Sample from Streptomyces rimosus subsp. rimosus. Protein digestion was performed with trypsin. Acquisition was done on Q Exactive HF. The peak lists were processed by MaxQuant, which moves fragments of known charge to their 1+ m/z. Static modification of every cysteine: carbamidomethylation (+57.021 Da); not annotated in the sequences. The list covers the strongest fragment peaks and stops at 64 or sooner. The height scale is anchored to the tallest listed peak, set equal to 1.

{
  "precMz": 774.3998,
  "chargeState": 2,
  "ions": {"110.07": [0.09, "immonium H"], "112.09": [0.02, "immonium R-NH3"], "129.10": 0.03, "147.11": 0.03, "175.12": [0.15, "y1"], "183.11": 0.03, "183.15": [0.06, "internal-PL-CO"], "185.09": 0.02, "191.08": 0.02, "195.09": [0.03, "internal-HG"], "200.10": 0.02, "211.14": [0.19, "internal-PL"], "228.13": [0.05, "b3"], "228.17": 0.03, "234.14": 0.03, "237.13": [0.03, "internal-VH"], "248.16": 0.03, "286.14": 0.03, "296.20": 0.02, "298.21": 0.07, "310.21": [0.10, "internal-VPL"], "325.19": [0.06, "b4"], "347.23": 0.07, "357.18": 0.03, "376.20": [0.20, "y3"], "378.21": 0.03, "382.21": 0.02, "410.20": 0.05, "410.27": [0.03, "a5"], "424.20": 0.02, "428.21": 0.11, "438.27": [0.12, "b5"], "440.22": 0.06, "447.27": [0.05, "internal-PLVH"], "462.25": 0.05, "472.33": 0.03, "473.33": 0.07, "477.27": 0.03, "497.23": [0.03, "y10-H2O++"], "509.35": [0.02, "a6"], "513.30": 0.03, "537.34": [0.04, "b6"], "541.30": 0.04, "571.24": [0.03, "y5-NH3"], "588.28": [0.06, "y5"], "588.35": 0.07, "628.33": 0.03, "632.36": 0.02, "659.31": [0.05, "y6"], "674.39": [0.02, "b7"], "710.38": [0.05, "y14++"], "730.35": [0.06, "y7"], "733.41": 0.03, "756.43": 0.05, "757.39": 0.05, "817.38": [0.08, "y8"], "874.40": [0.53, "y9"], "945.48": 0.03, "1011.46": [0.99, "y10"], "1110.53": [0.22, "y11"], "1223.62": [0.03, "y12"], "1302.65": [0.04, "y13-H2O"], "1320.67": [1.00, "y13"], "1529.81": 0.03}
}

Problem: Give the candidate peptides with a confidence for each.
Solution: GAVPLVHGSAAPDSNR [confident]

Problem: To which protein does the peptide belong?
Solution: non-specific serine/threonine protein kinase (prkC5, A0ABY3Z691), residues 339 to 354.

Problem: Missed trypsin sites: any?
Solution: Zero missed sites.

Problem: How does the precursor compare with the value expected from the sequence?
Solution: The calculated value is m/z 774.3999, and the resulting error is -0.1 ppm.